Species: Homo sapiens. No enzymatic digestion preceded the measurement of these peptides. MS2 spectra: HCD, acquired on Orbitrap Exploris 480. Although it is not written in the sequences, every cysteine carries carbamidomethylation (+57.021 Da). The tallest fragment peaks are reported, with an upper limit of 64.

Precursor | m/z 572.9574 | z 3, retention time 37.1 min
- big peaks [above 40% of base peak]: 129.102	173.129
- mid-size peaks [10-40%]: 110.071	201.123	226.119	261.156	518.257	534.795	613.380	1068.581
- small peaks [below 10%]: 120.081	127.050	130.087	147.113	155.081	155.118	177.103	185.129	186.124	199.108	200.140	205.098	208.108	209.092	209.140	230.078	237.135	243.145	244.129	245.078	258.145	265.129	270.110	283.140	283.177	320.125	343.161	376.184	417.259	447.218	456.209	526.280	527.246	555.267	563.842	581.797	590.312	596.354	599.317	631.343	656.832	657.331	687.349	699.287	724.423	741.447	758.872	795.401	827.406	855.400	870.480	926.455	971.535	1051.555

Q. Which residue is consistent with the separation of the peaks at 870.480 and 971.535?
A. The peaks are 101.055 apart, matching threonine (T) with residue mass 101.048.

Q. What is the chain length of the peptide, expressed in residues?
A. Residue count: 15.

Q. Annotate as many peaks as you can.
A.
120.08: immonium F
173.13: a2
201.12: b2
243.15: y2-H2O
244.13: y2-NH3
258.15: b3
261.16: y2
320.13: int(GFD)
417.26: y3
456.21: int(PTEQ)
526.28: y9-NH3++
534.80: y9++
590.31: y10-H2O++
596.35: y5-NH3
599.32: y10++
613.38: y5
656.83: y11++
657.33: y11++ isotope
741.45: y6
758.87: y13++
870.48: y7
971.54: y8
1051.56: y9-NH3
1068.58: y9

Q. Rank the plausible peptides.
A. SLGFDEPTEQPVRKN
Estimated confidence: near certain, 99%
Not ruled out: nothing close

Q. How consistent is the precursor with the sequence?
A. The error is +1.5 ppm relative to the theoretical m/z of 572.9566.

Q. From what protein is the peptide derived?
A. Jupiter microtubule associated homolog 1 (JPT1, Q9UK76), residues 31 to 45.

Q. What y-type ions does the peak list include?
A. y2, y3, y5, y6, y7, y8, y9, y10, y11 and y13.

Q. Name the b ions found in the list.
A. b2 and b3.